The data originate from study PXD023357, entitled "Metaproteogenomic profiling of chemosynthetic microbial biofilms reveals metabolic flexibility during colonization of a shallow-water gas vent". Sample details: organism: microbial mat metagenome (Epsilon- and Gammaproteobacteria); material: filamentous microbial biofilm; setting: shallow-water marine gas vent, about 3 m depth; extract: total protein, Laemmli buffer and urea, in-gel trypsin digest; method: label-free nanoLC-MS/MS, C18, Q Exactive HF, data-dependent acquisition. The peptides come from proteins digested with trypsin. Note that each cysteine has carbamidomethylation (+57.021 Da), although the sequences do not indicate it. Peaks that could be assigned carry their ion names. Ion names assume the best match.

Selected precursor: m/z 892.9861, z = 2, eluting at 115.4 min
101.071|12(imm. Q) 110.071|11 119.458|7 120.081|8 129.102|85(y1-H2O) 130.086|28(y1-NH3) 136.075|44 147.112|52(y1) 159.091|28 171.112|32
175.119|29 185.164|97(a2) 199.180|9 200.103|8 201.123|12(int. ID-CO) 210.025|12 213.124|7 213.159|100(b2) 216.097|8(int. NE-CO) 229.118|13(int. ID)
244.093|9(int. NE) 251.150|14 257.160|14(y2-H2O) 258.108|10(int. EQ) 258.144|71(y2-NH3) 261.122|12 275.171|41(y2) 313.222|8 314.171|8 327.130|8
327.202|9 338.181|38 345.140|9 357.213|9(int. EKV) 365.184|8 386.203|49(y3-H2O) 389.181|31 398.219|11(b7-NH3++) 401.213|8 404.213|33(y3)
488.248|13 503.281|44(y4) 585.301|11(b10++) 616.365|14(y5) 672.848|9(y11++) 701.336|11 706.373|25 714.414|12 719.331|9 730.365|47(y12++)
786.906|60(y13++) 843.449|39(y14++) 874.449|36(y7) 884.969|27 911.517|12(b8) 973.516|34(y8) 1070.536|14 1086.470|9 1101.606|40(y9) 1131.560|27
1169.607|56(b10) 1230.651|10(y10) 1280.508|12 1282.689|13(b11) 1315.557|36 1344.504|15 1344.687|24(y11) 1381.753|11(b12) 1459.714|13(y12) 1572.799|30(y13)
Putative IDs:
- VLIDNEKVQ[Deamidated]EIVEQK - high, 98%
PTMs: deamidation on Q9 | Calculated monoisotopic mass: 1783.9567 Da | Share of listed intensity explained: 67% | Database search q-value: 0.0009 | Order not fixed by the main ion series: Q9-E10